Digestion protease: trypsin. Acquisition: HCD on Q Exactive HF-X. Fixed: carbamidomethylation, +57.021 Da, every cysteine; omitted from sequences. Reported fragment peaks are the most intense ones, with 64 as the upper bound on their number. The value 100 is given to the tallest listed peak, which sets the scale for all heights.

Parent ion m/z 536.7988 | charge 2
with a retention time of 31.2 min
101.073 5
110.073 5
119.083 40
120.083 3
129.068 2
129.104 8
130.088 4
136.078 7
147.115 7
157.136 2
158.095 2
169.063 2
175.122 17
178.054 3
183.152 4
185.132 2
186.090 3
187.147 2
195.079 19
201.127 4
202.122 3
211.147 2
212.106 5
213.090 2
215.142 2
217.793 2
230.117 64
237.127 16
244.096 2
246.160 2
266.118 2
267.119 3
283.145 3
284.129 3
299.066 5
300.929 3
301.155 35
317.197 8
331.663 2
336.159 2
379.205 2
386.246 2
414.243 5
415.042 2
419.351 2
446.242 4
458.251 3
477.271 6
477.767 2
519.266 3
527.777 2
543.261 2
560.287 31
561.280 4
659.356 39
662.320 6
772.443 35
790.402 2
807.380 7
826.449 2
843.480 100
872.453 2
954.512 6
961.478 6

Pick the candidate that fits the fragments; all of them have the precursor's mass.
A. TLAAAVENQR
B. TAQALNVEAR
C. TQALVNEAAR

C
Count of matched b and y ions: 2 for A, 4 for B and 10 for C.

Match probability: 0.99
Assigned peaks:
m/z 843.480: y8
m/z 230.117: b2
m/z 659.356: y6
m/z 301.155: b3
m/z 772.443: y7
m/z 560.287: y5
m/z 175.122: y1
m/z 317.197: y3
m/z 477.271: y9-H2O++
m/z 954.512: y9-NH3
m/z 101.073: immonium Q
m/z 212.106: b2-H2O
m/z 414.243: b4
m/z 446.242: y4
m/z 202.122: a2
m/z 283.145: b3-H2O
m/z 284.129: b3-NH3
m/z 386.246: a4
m/z 157.136: internal AL-CO
m/z 158.095: y1-NH3
m/z 826.449: y8-NH3
m/z 213.090: b2-NH3
m/z 185.132: internal AL
m/z 543.261: y5-NH3
m/z 246.160: y2
m/z 244.096: internal NE